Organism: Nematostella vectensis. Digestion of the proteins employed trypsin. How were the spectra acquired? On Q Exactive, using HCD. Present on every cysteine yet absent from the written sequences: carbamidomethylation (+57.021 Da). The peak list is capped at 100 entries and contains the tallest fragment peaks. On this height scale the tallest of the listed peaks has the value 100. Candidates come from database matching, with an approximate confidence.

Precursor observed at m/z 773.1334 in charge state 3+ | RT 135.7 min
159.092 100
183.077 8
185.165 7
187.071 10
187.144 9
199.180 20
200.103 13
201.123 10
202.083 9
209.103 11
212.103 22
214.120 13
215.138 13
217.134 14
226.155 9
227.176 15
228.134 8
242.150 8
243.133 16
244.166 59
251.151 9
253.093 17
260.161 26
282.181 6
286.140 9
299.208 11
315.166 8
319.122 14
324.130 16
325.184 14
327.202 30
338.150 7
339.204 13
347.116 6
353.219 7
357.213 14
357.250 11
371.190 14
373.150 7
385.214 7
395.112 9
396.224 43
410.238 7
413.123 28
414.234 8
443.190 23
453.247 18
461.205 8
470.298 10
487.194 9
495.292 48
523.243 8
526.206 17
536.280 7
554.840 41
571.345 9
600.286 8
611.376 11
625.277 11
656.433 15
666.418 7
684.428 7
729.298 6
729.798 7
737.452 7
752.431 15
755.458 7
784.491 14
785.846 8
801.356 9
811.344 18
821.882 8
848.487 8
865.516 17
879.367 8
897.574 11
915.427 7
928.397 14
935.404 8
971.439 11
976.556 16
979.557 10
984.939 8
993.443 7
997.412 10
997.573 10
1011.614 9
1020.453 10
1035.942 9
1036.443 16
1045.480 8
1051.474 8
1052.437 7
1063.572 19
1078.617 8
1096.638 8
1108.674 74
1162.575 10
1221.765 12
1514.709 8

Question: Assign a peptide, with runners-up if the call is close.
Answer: LLSGVTIAQGGVLPNIQSVLLPK
Confidence: confident, 99%

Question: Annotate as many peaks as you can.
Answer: 244.166 (y2 +PK) | 357.250 (y3 +L) | 656.433 (y6 +SVL) | 784.491 (y7 +Q) | 897.574 (y8 +I) | 1011.614 (y9 +N) | 1108.674 (y10 +P) | 554.840 (y10^2) | 1221.765 (y11 +L) | 611.376 (y11^2) | 227.176 (b2 +LL) | 470.298 (b5 +SGV) | 571.345 (b6 +T) | 684.428 (b7 +I) | 755.458 (b8 +A) | 997.573 (b11 +QGG) | 1096.638 (b12 +V) | 226.155 (y2-H2O) | 353.219 (b4-H2O) | 666.418 (b7-H2O) | 737.452 (b8-H2O) | 865.516 (b9-H2O) | 979.557 (b11-H2O) | 1078.617 (b12-H2O) | 199.180 (a2) | 214.120 (internal-GGV) | 315.166 (internal-QSV) | 325.184 (internal-LPN) | 327.202 (internal-GGVL) | 357.213 (internal-LSGV) | 414.234 (internal-TIAQ) | 453.247 (internal-PNIQ)

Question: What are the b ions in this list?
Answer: b2, b5, b6, b7, b8, b11 and b12.